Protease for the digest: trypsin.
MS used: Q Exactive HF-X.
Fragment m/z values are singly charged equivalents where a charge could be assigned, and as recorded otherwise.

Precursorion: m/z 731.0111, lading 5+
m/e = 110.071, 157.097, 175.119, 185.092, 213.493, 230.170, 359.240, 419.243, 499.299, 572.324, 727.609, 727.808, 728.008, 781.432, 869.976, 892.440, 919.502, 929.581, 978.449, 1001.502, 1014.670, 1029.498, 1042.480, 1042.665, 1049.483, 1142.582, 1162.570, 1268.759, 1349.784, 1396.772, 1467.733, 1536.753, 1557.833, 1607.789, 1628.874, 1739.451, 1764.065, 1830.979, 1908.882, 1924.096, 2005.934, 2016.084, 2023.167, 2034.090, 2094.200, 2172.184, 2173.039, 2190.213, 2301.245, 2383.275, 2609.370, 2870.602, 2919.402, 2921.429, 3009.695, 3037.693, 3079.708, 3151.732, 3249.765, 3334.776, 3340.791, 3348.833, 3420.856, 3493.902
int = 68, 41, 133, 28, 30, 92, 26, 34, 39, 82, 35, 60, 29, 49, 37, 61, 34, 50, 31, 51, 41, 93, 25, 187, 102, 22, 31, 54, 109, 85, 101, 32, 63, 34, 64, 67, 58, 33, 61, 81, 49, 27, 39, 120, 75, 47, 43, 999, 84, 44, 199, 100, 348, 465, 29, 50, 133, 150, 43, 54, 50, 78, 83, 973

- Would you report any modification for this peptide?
  Yes, this peptide carries a TMT 6/10/11-plex tag on the N-terminus, a TMT 6/10/11-plex tag on K5, carbamidomethylation on C9, carbamidomethylation on C13, a TMT 6/10/11-plex tag on K15 and a TMT 6/10/11-plex tag on K17.

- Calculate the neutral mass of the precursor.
  The calculation (m/z − 1.00728) × 5 returns 3650.019 Da.

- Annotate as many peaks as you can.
  y1+ (175.12) | y4+ (499.30) | y7+ (781.43) | y10+ (1349.78) | y12+ (1764.07) | y13+ (1924.10) | y14+ (2023.17) | y15+ (2094.20) | y17+ (2383.28) | y19+ (2609.37) | y21+ (3079.71) | b4+ (572.32) | b5+ (929.58) | b6+ (1042.67) | b8+ (1268.76) | b10+ (1557.83) | b11+ (1628.87) | b18+ (2870.60) | b22+ (3249.77) | b23+ (3348.83) | a6+ (1014.67) | precursor-NH3^5 (727.61) | cleaved tag (230.17) | precursor-NH3^5 13C (727.81) | precursor-NH3^5 13C2 (728.01)

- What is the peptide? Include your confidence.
  1. [+229.1629]-AVGDK[+229.1629]LPEC[+57.0215]EAVC[+57.0215]GK[+229.1629]PK[+229.1629]NPANPVQR | 99%